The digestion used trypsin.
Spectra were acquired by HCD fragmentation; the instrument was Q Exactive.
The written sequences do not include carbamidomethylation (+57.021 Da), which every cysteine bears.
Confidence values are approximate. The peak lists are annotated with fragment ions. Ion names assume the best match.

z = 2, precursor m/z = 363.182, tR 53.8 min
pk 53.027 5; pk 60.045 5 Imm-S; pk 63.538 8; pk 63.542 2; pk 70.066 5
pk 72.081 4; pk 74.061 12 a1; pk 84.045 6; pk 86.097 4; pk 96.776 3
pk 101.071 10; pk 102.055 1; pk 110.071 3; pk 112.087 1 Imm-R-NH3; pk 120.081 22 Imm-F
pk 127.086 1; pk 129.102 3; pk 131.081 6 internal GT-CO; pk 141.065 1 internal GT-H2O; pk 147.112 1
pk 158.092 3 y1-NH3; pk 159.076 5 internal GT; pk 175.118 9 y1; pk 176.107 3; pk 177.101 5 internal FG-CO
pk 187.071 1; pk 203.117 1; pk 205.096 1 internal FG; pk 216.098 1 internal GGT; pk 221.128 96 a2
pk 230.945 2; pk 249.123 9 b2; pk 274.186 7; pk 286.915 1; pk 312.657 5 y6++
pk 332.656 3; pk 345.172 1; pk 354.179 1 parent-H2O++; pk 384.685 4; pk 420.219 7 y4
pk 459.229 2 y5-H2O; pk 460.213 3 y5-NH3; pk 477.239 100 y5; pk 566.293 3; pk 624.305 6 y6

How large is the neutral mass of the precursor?
724.349 Da, the result of (m/z minus 1.00728) times 2.

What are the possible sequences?
TFGGTSR
How sure: highly likely, 95%

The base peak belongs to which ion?
m/z 477.239 represents y5, namely the last 5 residues (GGTSR), charge 1+.

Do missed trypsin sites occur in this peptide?
Zero missed sites.

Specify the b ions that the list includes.
b2.